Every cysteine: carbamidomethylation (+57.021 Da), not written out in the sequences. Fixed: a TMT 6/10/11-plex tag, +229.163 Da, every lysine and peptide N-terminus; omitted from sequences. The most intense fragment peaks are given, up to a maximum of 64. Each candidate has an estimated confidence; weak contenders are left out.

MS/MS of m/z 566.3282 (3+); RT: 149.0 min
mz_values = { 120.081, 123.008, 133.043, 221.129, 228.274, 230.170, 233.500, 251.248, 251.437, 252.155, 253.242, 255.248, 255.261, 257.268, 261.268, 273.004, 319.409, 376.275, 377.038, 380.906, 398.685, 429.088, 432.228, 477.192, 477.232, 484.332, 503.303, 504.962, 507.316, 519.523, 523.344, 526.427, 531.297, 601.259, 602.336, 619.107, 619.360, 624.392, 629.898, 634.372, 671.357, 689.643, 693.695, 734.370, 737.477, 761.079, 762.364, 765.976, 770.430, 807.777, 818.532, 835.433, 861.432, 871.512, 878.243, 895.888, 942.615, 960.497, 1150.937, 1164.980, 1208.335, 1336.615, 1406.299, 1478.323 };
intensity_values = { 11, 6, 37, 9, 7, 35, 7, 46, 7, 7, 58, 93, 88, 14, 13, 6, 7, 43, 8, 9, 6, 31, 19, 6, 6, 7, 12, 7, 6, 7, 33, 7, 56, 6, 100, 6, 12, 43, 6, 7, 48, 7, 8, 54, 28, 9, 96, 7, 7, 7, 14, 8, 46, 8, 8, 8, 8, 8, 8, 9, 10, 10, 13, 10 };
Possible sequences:
#1 DSVACVVLTFK - 99%
Theoretical neutral mass: 1695.9635 Da
Share of listed intensity explained: 48%
Bond coverage: 9 of 10
Protein match: Glucose-6-phosphate 1-dehydrogenase (A0A3Q2D628)
Order taken from the database: D1-S2
Annotation:
120.081: imm(F)
133.043: imm(C(cam))
230.170: tag ion
376.275: y1
432.228: b2
503.303: a3
523.344: y2
531.297: b3
602.336: b4
624.392: y3
734.370: a5
737.477: y4
762.364: b5
818.532: y5-H2O
861.432: b6
960.497: b7

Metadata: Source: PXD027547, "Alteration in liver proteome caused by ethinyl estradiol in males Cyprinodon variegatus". The sample was sourced from Cyprinodon variegatus. Sample conditions: run type: fraction series; material: liver; sex: male; TMT mix: 5 ethinyl estradiol 100 ng/L pools and 5 solvent control (DMSO) pools; time: 7 days exposure. The proteins were cleaved with trypsin. Data were collected on LTQ Orbitrap Elite.